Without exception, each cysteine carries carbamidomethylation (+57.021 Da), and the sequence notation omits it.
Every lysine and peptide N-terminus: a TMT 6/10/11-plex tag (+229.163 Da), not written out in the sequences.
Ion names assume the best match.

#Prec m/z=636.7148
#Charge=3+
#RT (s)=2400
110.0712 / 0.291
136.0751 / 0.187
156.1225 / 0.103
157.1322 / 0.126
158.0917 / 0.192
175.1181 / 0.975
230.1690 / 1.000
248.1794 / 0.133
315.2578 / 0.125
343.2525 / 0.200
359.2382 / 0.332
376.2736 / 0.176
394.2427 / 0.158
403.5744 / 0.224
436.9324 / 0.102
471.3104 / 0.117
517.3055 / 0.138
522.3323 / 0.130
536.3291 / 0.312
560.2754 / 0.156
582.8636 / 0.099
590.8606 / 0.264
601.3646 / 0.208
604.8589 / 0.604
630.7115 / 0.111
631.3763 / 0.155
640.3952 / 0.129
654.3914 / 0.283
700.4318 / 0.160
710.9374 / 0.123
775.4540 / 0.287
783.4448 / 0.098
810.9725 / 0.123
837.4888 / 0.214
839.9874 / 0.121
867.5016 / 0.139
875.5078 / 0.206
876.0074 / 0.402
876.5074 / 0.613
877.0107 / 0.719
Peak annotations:
  175.12 y1 +R
  359.24 y3 +AL
  601.36 y5 +IE
  700.43 y6 +V
  837.49 y7 +H
  783.44 y11(2+)
  343.25 b1 +L
  471.31 b2 +Q
  536.33 b5(2+) +NKE
  604.86 b6(2+) +H
  654.39 b7(2+) +V
  710.94 b8(2+) +I
  775.45 b9(2+) +E
  810.97 b10(2+) +A
  158.09 y1-NH3
  315.26 a1
  630.71 precursor-H2O(3+)
  110.07 imm H
  230.17 cleaved tag
Suggested sequence: LQNKEHVIEALR
Estimated confidence: 0.99
PTMs: only the fixed ones
Intensity explained: 56%
Bonds covered: 9 of 11
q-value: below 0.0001
Measured neutral mass: 1907.123 Da

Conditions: Derived from Mus musculus. Experimental condition: material: CD4+ T cell blasts; extract: streptavidin affinity purification; mixed: p110δ-AviTag vs control pull-down, unstimulated vs TCR-stimulated. Enzyme used for proteolysis: trypsin. Setup: Q Exactive Plus, HCD.